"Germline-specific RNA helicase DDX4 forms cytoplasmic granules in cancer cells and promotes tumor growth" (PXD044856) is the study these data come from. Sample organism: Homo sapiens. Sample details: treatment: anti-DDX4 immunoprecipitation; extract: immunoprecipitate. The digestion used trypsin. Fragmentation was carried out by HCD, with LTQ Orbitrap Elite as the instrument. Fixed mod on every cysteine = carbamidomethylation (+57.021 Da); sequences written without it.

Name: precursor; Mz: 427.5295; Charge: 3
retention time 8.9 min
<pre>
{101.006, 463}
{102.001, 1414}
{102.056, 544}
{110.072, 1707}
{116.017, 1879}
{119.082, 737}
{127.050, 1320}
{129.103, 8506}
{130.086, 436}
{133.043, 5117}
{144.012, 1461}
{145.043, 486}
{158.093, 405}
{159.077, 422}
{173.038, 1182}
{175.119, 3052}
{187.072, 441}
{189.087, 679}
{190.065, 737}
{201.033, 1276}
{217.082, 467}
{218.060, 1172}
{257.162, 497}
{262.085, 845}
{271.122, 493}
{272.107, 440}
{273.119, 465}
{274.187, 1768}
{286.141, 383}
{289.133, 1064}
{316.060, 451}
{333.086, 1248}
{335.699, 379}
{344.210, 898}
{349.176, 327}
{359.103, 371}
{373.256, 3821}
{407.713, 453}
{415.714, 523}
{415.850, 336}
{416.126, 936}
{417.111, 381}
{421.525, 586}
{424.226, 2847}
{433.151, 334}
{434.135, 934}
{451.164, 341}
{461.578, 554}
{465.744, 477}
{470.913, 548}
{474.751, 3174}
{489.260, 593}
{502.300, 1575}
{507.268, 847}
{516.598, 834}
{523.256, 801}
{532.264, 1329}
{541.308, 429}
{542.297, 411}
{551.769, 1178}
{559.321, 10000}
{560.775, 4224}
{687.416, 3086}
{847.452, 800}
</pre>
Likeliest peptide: CGDTCKGEVVR
Confidence: confident
Modified residues: only the fixed ones | Share of listed intensity explained: 67% | Bonds covered: 10 of 10 | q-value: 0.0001 | Source protein: Actin-binding LIM protein 3 (ABLIM3, O94929) | Residues: 26-36 | Taxon: Homo sapiens | Measured neutral mass: 1279.567 Da
Assigned peaks: 559.321: y5 | 133.043: a1 | 560.775: y10++ | 373.256: y3 | 474.751: y8++ | 687.416: y6 | 175.119: y1 | 424.226: y7++ | 274.187: y2 | 502.300: y4 | 532.264: y9++ | 333.086: b3 | 551.769: y10-H2O++ | 218.060: b2 | 289.133: internal-CK | 416.126: b4-H2O | 434.135: b4 | 344.210: y6++ | 262.085: internal-TC | 523.256: y9-H2O++ | 847.452: y7 | 190.065: a2 | 189.087: internal-DT-CO | 421.525: precursor-H2O+++ | 102.056: immonium E | 415.714: y7-NH3++ | 257.162: y2-NH3 | 465.744: y8-H2O++ | 217.082: internal-DT | 187.072: internal-GE | 541.308: y5-H2O | 159.077: internal-GE-CO | 542.297: y5-NH3 | 158.093: y1-NH3 | 286.141: internal-GEV | 335.699: y6-NH3++